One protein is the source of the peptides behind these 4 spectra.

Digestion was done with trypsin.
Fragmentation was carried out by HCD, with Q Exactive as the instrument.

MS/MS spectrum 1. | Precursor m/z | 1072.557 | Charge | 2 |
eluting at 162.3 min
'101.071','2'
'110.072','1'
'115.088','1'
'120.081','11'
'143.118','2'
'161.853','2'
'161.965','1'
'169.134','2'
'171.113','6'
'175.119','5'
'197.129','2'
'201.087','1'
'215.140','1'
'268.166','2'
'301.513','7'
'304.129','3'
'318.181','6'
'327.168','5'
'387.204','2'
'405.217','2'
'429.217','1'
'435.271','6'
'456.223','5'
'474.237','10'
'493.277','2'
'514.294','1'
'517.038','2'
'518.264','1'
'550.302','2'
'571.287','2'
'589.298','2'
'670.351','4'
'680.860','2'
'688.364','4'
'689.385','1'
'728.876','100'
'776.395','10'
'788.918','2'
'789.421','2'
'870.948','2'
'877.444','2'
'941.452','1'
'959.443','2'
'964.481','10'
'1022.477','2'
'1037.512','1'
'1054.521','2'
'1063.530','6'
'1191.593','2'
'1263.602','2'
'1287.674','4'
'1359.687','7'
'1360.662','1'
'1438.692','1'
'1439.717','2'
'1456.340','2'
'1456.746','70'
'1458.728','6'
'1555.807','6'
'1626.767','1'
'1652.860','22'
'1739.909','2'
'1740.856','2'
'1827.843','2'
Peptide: AVFSSPVPPAQVSTPEDFIR
Match probability: 99%
Peaks accounted for: 175.12 = y1, 435.27 = y3, 550.30 = y4, 776.40 = y6, 877.44 = y7, 964.48 = y8, 1063.53 = y9, 1191.59 = y10, 1359.69 = y12, 1456.75 = y13, 728.88 = y13^2, 1555.81 = y14, 1652.86 = y15, 1739.91 = y16, 171.11 = b2, 318.18 = b3, 405.22 = b4, 589.30 = b6, 688.36 = b7, 1439.72 = y13-NH3, 387.20 = b4-H2O, 474.24 = b5-H2O, 571.29 = b6-H2O, 670.35 = b7-H2O, 143.12 = a2, 169.13 = internal-PV-CO, 197.13 = internal-PV, 493.28 = internal-PPAQV, 101.07 = imm Q, 120.08 = imm F

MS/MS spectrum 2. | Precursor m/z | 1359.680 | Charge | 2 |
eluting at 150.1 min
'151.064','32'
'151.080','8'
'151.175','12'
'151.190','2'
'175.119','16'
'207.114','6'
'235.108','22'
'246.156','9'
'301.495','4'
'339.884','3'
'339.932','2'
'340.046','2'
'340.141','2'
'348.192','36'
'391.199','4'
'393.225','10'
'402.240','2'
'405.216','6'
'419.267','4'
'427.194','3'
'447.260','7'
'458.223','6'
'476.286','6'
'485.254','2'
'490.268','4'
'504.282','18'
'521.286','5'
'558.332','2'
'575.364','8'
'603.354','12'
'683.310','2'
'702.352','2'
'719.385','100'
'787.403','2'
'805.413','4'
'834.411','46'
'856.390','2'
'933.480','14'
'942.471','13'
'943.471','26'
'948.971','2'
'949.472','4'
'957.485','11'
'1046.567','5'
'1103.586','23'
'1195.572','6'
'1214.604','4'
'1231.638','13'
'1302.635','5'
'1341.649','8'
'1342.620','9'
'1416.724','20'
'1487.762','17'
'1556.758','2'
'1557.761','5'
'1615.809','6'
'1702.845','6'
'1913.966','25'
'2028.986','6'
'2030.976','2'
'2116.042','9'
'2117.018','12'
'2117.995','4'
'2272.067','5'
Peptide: AYLVGVSDPNSQAGQQGLVDPTQFAR
Match probability: 99%
Peaks accounted for: 175.12 = y1, 246.16 = y2, 393.23 = y3, 521.29 = y4, 719.39 = y6, 834.41 = y7, 933.48 = y8, 1046.57 = y9, 1103.59 = y10, 1231.64 = y11, 1416.72 = y13, 1487.76 = y14, 1615.81 = y15, 1702.85 = y16, 1913.97 = y18, 957.49 = y18^2, 2028.99 = y19, 2116.04 = y20, 2272.07 = y22, 235.11 = b2, 348.19 = b3, 447.26 = b4, 504.28 = b5, 603.35 = b6, 805.41 = b8, 1302.64 = b13, 702.35 = y6-NH3, 1214.60 = y11-NH3, 948.97 = y18-NH3^2, 787.40 = b8-H2O, 1341.65 = b14-H2O, 1342.62 = b14-NH3, 207.11 = a2, 419.27 = a4, 476.29 = a5, 427.19 = internal-PNSQ, 949.47 = y18-NH3^2 isotope

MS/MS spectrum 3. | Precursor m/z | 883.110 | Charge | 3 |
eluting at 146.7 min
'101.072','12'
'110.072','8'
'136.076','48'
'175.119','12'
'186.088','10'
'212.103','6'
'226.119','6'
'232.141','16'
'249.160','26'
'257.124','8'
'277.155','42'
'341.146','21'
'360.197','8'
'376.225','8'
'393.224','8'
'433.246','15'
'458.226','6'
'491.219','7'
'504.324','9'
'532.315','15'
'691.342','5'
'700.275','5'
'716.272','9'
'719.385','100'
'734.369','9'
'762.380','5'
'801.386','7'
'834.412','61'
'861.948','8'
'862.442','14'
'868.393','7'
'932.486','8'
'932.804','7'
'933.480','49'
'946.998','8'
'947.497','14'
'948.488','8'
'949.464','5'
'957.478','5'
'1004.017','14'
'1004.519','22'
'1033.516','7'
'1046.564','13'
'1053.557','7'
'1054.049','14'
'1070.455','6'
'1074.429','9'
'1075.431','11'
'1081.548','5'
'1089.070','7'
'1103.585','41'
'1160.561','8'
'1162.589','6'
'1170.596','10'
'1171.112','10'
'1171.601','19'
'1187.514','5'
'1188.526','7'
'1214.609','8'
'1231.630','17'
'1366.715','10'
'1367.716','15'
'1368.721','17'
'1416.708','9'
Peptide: YLVGVSDPNSQAGQQGLVDPTQFAR
Match probability: 99%
Peaks accounted for: 175.12 = y1, 393.22 = y3, 719.39 = y6, 360.20 = y6^2, 834.41 = y7, 933.48 = y8, 1046.56 = y9, 1103.59 = y10, 957.48 = y18^2, 277.16 = b2, 376.23 = b3, 433.25 = b4, 532.32 = b5, 734.37 = b7, 1160.56 = b11, 1214.61 = y11-NH3, 249.16 = a2, 186.09 = internal-GQ, 212.10 = internal-PN, 257.12 = internal-QQ, 101.07 = imm Q, 136.08 = imm Y

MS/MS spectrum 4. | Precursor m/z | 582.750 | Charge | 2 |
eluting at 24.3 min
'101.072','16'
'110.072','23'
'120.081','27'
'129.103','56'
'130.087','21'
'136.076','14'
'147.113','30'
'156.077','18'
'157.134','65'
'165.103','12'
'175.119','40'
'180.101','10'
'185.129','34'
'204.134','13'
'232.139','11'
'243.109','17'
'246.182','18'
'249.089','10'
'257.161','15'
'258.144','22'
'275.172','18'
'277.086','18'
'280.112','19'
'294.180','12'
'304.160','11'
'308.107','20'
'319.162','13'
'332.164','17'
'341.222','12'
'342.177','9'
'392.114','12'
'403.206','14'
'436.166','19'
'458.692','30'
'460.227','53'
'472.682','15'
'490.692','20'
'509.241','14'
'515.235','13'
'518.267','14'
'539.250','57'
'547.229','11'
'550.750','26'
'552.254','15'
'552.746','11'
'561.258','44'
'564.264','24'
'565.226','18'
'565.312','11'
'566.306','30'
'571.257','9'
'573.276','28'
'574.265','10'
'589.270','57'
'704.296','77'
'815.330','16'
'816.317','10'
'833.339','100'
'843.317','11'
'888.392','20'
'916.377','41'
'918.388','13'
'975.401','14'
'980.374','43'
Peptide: ALM(ox)EDEGGNGR
Match probability: 99%
Peaks accounted for: 175.12 = y1, 232.14 = y2, 403.21 = y4, 460.23 = y5, 589.27 = y6, 704.30 = y7, 833.34 = y8, 980.37 = y9, 490.69 = y9^2, 547.23 = y10^2, 185.13 = b2, 332.16 = b3, 571.26 = y6-H2O, 815.33 = y8-H2O, 816.32 = y8-NH3, 916.38 = y9-CH4SO, 458.69 = y9-CH4SO^2, 515.24 = y10-CH4SO^2, 157.13 = a2, 550.75 = precursor-CH4SO^2, 392.11 = internal-M(ox)ED

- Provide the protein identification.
  Talin-1 (TLN1, P54939, Gallus gallus).